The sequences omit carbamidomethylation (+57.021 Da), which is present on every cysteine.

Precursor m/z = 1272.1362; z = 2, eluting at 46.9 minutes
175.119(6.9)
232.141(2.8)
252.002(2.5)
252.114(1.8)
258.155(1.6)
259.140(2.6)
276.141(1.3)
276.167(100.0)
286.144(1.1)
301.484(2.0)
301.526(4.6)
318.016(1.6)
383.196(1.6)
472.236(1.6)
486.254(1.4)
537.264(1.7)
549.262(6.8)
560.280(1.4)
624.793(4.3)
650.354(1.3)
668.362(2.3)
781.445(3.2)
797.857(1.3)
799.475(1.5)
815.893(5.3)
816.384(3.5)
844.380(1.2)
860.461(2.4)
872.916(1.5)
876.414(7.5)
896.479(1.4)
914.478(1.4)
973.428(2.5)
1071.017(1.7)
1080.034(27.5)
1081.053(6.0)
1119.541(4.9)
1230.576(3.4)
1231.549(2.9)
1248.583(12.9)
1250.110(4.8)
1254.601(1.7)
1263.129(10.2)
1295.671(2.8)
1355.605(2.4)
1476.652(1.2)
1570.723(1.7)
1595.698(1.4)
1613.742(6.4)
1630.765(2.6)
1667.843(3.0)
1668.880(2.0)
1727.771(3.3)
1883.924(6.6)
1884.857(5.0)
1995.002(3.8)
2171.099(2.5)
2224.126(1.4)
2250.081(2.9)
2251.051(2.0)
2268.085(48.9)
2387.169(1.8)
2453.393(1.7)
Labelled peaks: 276.167 [y2]; 2268.085 [b22]; 1080.034 [y20++]; 1248.583 [y11]; 1263.129 [parent-H2O++]; 876.414 [y8]; 175.119 [y1]; 549.262 [y5]; 1613.742 [y15-NH3]; 815.893 [y15++]; 1119.541 [y10]; 1995.002 [b19]; 1230.576 [y11-H2O]; 1727.771 [y16-NH3]; 781.445 [b8-H2O]; 1667.843 [b16]; 1231.549 [y11-NH3]; 2250.081 [b22-H2O]; 1295.671 [b13]; 259.140 [y2-NH3]; 1630.765 [y15]; 668.362 [b7-H2O]; 2251.051 [b22-NH3]; 1071.017 [y20-H2O++]; 258.155 [y2-H2O]; 472.236 [b5]; 383.196 [internal PGLD]; 872.916 [y16++]; 896.479 [b9-NH3]
Leading candidate: LGVDSLTINPGLDESRPTESADTR
Probability: 0.90
Modified residues: none | Formula: C105H175N31O42 | Theoretical neutral mass: 2542.2511 Da | Precursor mass error: +2.7 ppm | Backbone bonds with an ion: 10 of 23 | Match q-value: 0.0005 | From protein: Mannose-1-phosphate guanyltransferase (OGH68_05600, A0ABY6IHB4) | Position in protein: 311-334 | Species: Streptomyces peucetius | Residues whose order the peaks leave open: L1-D4, L6-I8, P10-D13, S15-R16, P17-E19, S20-D22

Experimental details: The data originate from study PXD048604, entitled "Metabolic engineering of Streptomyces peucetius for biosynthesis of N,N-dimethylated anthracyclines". This sample is of Streptomyces peucetius subsp. caesius origin. The proteins were cleaved with trypsin. Fragment spectra were generated by HCD and measured on Q Exactive HF.